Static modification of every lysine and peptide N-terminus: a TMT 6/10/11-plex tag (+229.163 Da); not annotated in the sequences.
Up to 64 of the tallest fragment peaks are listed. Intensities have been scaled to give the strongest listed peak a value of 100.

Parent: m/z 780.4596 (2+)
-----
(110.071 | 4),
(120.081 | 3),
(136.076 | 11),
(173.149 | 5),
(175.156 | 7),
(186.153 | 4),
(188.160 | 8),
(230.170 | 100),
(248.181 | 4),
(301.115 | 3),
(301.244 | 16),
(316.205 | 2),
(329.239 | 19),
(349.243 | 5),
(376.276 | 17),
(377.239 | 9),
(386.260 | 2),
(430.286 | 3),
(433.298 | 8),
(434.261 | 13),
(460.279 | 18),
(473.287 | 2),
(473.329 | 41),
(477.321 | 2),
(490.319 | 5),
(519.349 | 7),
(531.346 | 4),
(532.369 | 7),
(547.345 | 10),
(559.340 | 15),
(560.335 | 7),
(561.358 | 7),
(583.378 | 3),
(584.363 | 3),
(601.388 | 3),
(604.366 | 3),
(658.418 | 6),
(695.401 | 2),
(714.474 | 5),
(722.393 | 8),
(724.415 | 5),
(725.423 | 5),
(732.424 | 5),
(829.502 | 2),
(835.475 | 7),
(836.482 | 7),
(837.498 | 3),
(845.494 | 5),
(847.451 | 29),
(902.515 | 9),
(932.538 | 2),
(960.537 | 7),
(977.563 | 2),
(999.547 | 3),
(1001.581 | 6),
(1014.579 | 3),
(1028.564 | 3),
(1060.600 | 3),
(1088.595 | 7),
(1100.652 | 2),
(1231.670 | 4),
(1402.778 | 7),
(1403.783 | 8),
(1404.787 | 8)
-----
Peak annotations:
- 230.170: intact tag
- 301.244: a1
- 329.239: b1
- 376.276: y1
- 433.298: y2
- 460.279: b2
- 532.369: y3
- 658.418: b4
- 845.494: y6
- 902.515: y7
- 1001.581: y8
- 1028.564: b8
- 1100.652: y9
Suggested sequence: VMVVGPTDVGK - high
Calculated monoisotopic mass: 1558.9158 Da | Mass error: -7.2 ppm | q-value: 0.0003 | Taxon: Homo sapiens | Observed mass: 1558.905 Da

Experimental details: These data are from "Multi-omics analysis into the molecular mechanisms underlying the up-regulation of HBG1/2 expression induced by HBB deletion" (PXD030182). Sample origin: Homo sapiens. The sample: strain: HUDEP2; material: cells; mixed conditions: wild type and HBB knockout. Digestion enzyme: trypsin. Note that the data were acquired on LTQ Orbitrap with HCD fragmentation.